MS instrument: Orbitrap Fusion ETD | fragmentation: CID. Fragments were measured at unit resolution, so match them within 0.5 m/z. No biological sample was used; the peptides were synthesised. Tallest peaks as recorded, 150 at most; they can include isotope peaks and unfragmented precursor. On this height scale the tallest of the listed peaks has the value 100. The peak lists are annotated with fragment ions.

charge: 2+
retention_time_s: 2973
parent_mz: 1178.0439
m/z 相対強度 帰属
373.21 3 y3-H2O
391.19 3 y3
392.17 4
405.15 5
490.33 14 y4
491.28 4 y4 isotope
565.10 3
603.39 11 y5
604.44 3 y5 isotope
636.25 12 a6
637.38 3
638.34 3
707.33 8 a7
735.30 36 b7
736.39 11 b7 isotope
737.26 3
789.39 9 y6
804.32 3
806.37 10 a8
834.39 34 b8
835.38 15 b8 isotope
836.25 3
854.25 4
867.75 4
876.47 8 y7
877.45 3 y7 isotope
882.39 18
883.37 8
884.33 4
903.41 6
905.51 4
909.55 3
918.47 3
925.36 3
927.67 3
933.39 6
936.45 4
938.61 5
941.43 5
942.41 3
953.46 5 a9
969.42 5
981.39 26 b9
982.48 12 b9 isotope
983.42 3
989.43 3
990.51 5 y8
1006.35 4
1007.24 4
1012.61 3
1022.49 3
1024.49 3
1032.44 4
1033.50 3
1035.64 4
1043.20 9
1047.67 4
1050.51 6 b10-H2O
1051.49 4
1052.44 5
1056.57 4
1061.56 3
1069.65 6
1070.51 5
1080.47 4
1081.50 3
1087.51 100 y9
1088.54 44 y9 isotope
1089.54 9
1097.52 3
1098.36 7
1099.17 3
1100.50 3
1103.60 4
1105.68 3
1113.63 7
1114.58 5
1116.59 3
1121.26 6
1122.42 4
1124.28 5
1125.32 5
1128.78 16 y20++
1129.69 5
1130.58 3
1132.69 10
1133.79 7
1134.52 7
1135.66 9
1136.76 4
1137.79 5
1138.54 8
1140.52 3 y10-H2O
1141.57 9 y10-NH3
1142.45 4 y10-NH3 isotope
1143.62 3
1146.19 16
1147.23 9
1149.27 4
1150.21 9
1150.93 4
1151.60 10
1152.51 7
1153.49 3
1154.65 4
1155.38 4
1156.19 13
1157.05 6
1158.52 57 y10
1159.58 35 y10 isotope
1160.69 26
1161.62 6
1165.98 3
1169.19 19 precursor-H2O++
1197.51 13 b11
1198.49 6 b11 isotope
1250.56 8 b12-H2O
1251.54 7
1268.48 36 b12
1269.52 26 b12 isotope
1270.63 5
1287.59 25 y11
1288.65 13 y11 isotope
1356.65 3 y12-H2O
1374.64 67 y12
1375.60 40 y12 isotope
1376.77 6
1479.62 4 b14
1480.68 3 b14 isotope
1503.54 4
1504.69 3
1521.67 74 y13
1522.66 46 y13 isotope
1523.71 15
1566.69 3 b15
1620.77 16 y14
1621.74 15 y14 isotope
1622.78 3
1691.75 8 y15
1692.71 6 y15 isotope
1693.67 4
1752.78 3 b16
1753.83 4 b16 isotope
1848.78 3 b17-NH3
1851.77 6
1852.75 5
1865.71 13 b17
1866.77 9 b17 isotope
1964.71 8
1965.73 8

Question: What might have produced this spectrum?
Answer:
1. VNPFCCAVFSEAPNSWIVEDK (very high, 99%)

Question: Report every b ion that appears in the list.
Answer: b7, b8, b9, b11, b12, b14, b15, b16 and b17.

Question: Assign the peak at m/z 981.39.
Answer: You are looking at b9 at m/z 981.39, which corresponds to the first 9 residues (VNPFCCAVF), charge 1+.

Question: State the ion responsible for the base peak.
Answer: The ion y9 gives the peak at m/z 1087.51; it corresponds to the last 9 residues (PNSWIVEDK), charge 1+.

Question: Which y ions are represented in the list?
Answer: y3, y4, y5, y6, y7, y8, y9, y10, y11, y12, y13, y14, y15 and y20.